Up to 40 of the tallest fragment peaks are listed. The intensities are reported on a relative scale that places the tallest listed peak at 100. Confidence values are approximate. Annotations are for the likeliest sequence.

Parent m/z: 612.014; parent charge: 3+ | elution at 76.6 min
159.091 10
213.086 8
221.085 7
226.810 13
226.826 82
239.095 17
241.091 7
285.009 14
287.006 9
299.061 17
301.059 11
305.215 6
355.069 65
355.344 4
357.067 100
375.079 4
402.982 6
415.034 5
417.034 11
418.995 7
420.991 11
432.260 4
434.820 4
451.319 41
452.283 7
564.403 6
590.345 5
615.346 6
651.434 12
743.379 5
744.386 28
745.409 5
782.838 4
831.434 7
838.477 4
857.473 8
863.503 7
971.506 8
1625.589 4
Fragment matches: 451.319 (y1 +K[TMTpro]), 564.403 (y2 +I), 651.434 (y3 +S), 432.260 (y5^2 +PD), 452.283 (b1 +[TMTpro]-F), 615.346 (b2 +Y), 744.386 (b3 +E), 857.473 (b4 +I), 971.506 (b5 +N), 305.215 (tag ion)
Peptide: [TMTpro]-FYEINPDSIK[TMTpro], 0.99
Mods: a TMTpro tag on the N-terminus and a TMTpro tag on K10; Elemental formula: C73[13C]14H134N14[15N]4O24; Share of listed intensity explained: 22%; Backbone bonds with an ion: 8 of 9; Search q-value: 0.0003; Measured neutral mass: 1833.020 Da; Stretches of unproven order: P6-D7

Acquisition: Enzymatic digestion was performed using trypsin. MS/MS acquired on Orbitrap Fusion Lumos.